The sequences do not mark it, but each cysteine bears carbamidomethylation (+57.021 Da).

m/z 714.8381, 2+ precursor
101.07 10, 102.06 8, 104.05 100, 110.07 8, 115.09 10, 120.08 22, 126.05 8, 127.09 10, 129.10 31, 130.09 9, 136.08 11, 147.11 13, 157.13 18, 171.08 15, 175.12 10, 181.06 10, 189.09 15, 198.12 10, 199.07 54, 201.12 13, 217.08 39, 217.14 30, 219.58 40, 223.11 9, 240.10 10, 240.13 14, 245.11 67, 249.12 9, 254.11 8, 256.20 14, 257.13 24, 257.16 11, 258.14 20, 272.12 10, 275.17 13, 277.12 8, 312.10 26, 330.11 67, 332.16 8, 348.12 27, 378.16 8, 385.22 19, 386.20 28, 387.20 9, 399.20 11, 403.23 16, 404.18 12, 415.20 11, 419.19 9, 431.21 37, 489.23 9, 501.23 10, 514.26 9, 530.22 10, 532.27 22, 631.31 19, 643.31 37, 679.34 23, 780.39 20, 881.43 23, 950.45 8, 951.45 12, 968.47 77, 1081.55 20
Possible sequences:
  ESMISTTFEQQK - very high
Elemental formula: C60H97N15O23S | Monoisotopic mass: 1427.6602 Da | Precursor error: +1.0 ppm | Explained intensity: 61% | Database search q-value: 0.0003 | Observed mass: 1427.662 Da | Order not shown by the fragments: E1-S2
Peaks accounted for: 104.05 immonium M, 968.47 y_8, 330.11 b_3-H2O, 199.07 b_2-H2O, 217.08 b_2, 129.10 y_1-H2O, 386.20 y_3-NH3, 348.12 b_3, 257.13 internal QQ, 679.34 y_5, 881.43 y_7, 120.08 immonium F, 532.27 y_4, 780.39 y_6, 258.14 y_2-NH3, 1081.55 y_9, 385.22 y_3-H2O, 403.23 y_3, 189.09 a_2, 275.17 y_2, 147.11 y_1, 201.12 internal IS, 951.45 y_8-NH3, 257.16 y_2-H2O, 101.07 immonium Q, 514.26 y_4-H2O, 130.09 y_1-NH3, 249.12 internal TF, 950.45 y_8-H2O, 102.06 a_1, 332.16 internal SMI, 277.12 internal FE, 378.16 internal TFE

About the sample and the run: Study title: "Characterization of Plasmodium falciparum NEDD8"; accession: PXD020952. organism=Plasmodium falciparum D10. Sample conditions: strain: D10; material: asexual erythrocytic stage parasites (saponin-isolated); treatment: anti-HA immunoprecipitation; medium: RPMI1640-albumax in human erythrocytes; time: asynchronous culture; extract: anti-HA immunoprecipitate, in-gel trypsin digest. The proteins had been digested by trypsin. Mass spectrometer: Q Exactive HF. Fragmentation method: HCD.